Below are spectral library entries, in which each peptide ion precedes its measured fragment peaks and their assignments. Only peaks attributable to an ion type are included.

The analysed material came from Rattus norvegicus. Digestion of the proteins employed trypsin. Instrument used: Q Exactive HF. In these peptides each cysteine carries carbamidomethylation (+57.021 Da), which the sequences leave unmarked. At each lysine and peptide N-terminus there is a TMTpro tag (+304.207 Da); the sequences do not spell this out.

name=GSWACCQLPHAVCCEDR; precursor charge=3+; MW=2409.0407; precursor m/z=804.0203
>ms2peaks
110.071	6 (immonium H)
175.119	12 (y1)
207.124	4 (PH-CO internal)
235.119	11 (PH internal)
289.096	6 (CQ internal)
290.146	5 (y2)
449.127	3 (CCQ internal)
449.268	6 (b2)
635.347	17 (b3)
706.384	44 (b4)
739.250	11 (y5)
838.318	17 (y6)
838.417	4 (a5)
866.414	24 (b5)
909.354	33 (y7)
998.451	3 (a6)
1026.446	10 (b6)
1046.413	26 (y8)
1125.457	4 (y9-H2O)
1126.443	6 (y9-NH3)
1143.466	100 (y9)
1154.504	18 (b7)
1256.551	10 (y10)
1267.588	10 (b8)
1501.698	5 (b10)
1544.638	4 (y12)
1704.671	4 (y13)
Conf.: almost certain

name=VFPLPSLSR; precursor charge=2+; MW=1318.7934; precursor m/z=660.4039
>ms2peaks
120.081	4 (immonium F)
175.119	11 (y1)
245.124	2 (y2-NH3)
280.165	2 (y5^2+)
305.214	7 (tag ion)
376.288	9 (a1)
404.283	21 (b1)
542.293	9 (y5-NH3)
551.351	17 (b2)
559.320	8 (y5)
648.404	4 (b3)
733.497	3 (a4)
752.428	4 (y7-NH3)
761.488	17 (b4)
769.456	21 (y7)
899.498	4 (y8-NH3)
916.524	26 (y8)
945.573	3 (b6)
1319.800	100 (parent)
Conf.: almost certain

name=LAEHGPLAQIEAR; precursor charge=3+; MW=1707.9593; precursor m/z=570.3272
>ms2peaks
110.071	100 (immonium H)
155.081	8 (GP internal)
175.119	13 (y1)
183.149	9 (PL-CO internal)
195.087	7 (HG internal)
211.144	4 (PL internal)
246.156	21 (y2)
305.214	6 (tag ion)
375.198	4 (y3)
390.303	4 (a1)
418.298	15 (b1)
488.283	10 (y4)
489.335	23 (b2)
590.383	12 (a3)
599.314	5 (y5-NH3)
616.341	17 (y5)
618.378	88 (b3)
687.378	47 (y6)
727.442	12 (a4)
755.437	40 (b4)
800.462	25 (y7)
812.458	32 (b5)
897.514	67 (y8)
909.511	7 (b6)
937.510	4 (y9-NH3)
954.536	81 (y9)
994.600	10 (a7)
1022.595	10 (b7)
1091.595	18 (y10)
1093.631	7 (b8)
1220.637	4 (y11)
1221.691	7 (b9)
1291.676	8 (y12)
1708.966	10 (parent)
Conf.: almost certain

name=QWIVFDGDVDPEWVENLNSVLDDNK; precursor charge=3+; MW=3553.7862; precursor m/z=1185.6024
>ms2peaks
159.092	32 (immonium W)
199.108	7 (PE-CO internal)
227.103	24 (PE internal)
305.214	8 (tag ion)
342.130	10 (DPE internal)
413.184	19 (PEW internal)
433.273	23 (b1)
451.320	20 (y1)
565.363	29 (y2)
619.352	29 (b2)
641.293	7 (PEWVE internal)
680.390	27 (y3)
704.441	7 (a3)
732.436	65 (b3)
795.416	46 (y4)
831.505	82 (b4)
908.501	74 (y5)
978.573	26 (b5)
1007.570	19 (y6)
1093.600	61 (b6)
1191.620	11 (y8-NH3)
1208.645	35 (y8)
1265.650	43 (b8)
1321.729	8 (y9)
1364.717	38 (b9)
1435.769	10 (y10)
1461.732	9 (b10-H2O)
1479.744	100 (b10)
1547.792	8 (y11-NH3)
1564.814	12 (y11)
1687.827	7 (b12-H2O)
1705.840	26 (b12)
1891.919	11 (b13)
2347.159	8 (b17)
Conf.: almost certain

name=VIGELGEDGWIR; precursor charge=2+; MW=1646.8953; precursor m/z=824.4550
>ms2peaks
159.092	36 (immonium W)
175.119	16 (y1)
305.214	12 (tag ion)
376.288	8 (a1)
404.283	20 (b1)
517.367	8 (b2)
531.304	52 (y4)
646.331	8 (y5)
703.431	9 (b4)
945.479	11 (y8)
1117.607	9 (b8)
1131.543	15 (y10)
1174.627	7 (b9)
1244.628	24 (y11)
1647.902	100 (parent)
Conf.: almost certain